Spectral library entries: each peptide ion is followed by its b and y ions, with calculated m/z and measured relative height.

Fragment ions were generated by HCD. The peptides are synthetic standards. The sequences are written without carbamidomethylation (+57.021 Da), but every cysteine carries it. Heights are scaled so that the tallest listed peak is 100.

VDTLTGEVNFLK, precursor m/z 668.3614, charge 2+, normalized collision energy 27
147.113/6 (y1)
215.103/24 (b2)
260.197/5 (y2)
316.150/40 (b3)
407.265/4 (y3)
429.234/6 (b4)
454.248/3 (y8^2+)
510.790/1 (y9^2+)
521.308/9 (y4)
530.282/6 (b5)
561.314/3 (y10^2+)
620.377/11 (y5)
716.346/2 (b7)
749.419/7 (y6)
806.441/63 (y7)
907.488/100 (y8)
1020.572/19 (y9)
1121.620/16 (y10)
1236.647/8 (y11)

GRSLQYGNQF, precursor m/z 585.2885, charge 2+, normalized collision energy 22
166.086/14 (y1)
214.130/4 (b2)
294.145/17 (y2)
353.188/1 (b6^2+)
381.698/2 (b7^2+)
408.188/6 (y3)
414.246/12 (b4)
438.720/24 (b8^2+)
465.209/9 (y4)
502.749/100 (b9^2+)
542.305/65 (b5)
628.273/25 (y5)
705.368/44 (b6)
756.331/4 (y6)
762.389/22 (b7)
876.432/35 (b8)
956.447/2 (y8)
1004.491/20 (b9)

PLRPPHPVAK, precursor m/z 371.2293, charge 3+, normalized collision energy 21
147.113/20 (y1)
207.639/50 (y4^2+)
218.150/20 (y2)
349.708/100 (b6^2+)
414.271/90 (y4)
447.769/30 (b8^2+)
451.272/30 (y8^2+)
483.288/50 (b9^2+)
507.814/60 (y9^2+)
698.410/40 (b6)

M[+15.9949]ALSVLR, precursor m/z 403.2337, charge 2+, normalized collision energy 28
175.119/14 (y1)
219.080/32 (b2)
288.203/17 (y2)
294.197/2 (y5^2+)
332.164/22 (b3)
387.271/15 (y3)
419.196/1 (b4)
474.303/100 (y4)
587.388/85 (y5)
658.425/31 (y6)

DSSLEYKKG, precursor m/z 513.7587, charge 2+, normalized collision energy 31
203.066/50 (b2)
204.134/51 (y2)
290.098/21 (b3)
332.229/26 (y3)
369.213/15 (y6^2+)
403.182/10 (b4)
412.729/83 (y7^2+)
456.245/85 (y8^2+)
476.243/5 (b8^2+)
495.293/49 (y4)
532.225/9 (b5)
624.335/100 (y5)
737.419/60 (y6)
824.451/74 (y7)

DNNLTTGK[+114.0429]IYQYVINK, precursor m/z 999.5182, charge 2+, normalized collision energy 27
147.113/12 (y1)
230.077/58 (b2)
261.156/88 (y2)
344.120/100 (b3)
374.240/85 (y3)
457.204/55 (b4)
473.308/46 (y4)
558.252/30 (b5)
636.372/49 (y5)
659.299/7 (b6)
670.372/4 (y10^2+)
681.836/5 (b11^2+)
716.321/5 (b7)
720.896/8 (y11^2+)
763.368/7 (b12^2+)
764.430/34 (y6)
771.420/20 (y12^2+)
812.902/7 (b13^2+)
827.962/20 (y13^2+)
869.444/3 (b14^2+)
884.983/20 (y14^2+)
927.493/91 (y7)
942.005/13 (y15^2+)
958.459/21 (b8)
1040.578/60 (y8)
1071.543/22 (b9)
1234.606/10 (b10)
1282.715/27 (y9)
1339.737/85 (y10)
1362.665/12 (b11)
1440.785/85 (y11)
1525.728/11 (b12)
1541.832/87 (y12)
1624.797/15 (b13)
1654.916/7 (y13)
1737.881/10 (b14)
1768.959/2 (y14)

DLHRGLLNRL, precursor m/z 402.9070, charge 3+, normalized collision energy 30
229.118/3 (b2)
261.643/3 (b4^2+)
290.154/4 (b5^2+)
346.696/2 (b6^2+)
366.177/2 (b3)
402.246/12 (y3)
403.238/13 (b7^2+)
421.272/12 (y7^2+)
489.801/100 (y8^2+)
515.330/12 (y4)
546.343/8 (y9^2+)
579.300/2 (b5)
628.414/1 (y5)
685.436/6 (y6)
692.384/3 (b6)

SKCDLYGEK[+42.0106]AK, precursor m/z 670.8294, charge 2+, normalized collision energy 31
147.113/7 (y1)
216.134/41 (b2)
218.150/9 (y2)
376.165/20 (b3)
388.255/20 (y3)
491.192/13 (b4)
517.298/6 (y4)
563.266/4 (y9^2+)
574.320/45 (y5)
604.276/10 (b5)
627.313/17 (y10^2+)
737.383/51 (y6)
767.339/6 (b6)
824.361/1 (b7)
850.467/26 (y7)
953.403/4 (b8)
965.494/41 (y8)
1123.509/4 (b9)
1125.525/100 (y9)
1194.546/3 (b10)

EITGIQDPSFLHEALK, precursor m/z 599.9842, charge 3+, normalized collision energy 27
147.113/10 (y1)
243.134/26 (b2)
260.197/4 (y2)
299.171/6 (y5^2+)
331.234/6 (y3)
344.182/3 (b3)
401.203/5 (b4)
429.248/2 (y7^2+)
460.277/9 (y4)
472.764/3 (y8^2+)
514.287/3 (b5)
521.290/100 (y9^2+)
578.803/35 (y10^2+)
597.336/17 (y5)
642.833/63 (y11^2+)
699.375/19 (y12^2+)
710.420/13 (y6)
727.886/47 (y13^2+)
757.373/1 (b7)
778.409/72 (y14^2+)
857.488/6 (y7)
944.520/6 (y8)
1041.573/57 (y9)
1156.600/18 (y10)
1284.658/4 (y11)

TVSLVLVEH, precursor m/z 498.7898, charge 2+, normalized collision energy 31
156.077/56 (y1)
201.123/100 (b2)
285.119/56 (y2)
288.155/19 (b3)
298.674/2 (y5^2+)
384.188/42 (y3)
401.239/4 (b4)
497.272/41 (y4)
500.308/2 (b5)
596.340/35 (y5)
709.424/11 (y6)
796.456/90 (y7)
895.525/2 (y8)

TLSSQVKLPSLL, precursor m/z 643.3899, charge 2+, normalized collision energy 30
132.102/26 (y1)
215.139/100 (b2)
245.186/30 (y2)
302.171/20 (b3)
332.218/3 (y3)
389.203/2 (b4)
429.271/59 (y4)
449.292/1 (y8^2+)
477.785/2 (b9^2+)
517.262/8 (b5)
521.301/5 (b10^2+)
536.324/1 (y10^2+)
542.355/16 (y5)
577.843/3 (b11^2+)
616.330/11 (b6)
670.450/37 (y6)
744.425/5 (b7)
769.518/25 (y7)
857.509/35 (b8)
897.577/10 (y8)
954.562/1 (b9)
984.609/15 (y9)
1041.594/21 (b10)
1071.641/45 (y10)
1154.678/6 (b11)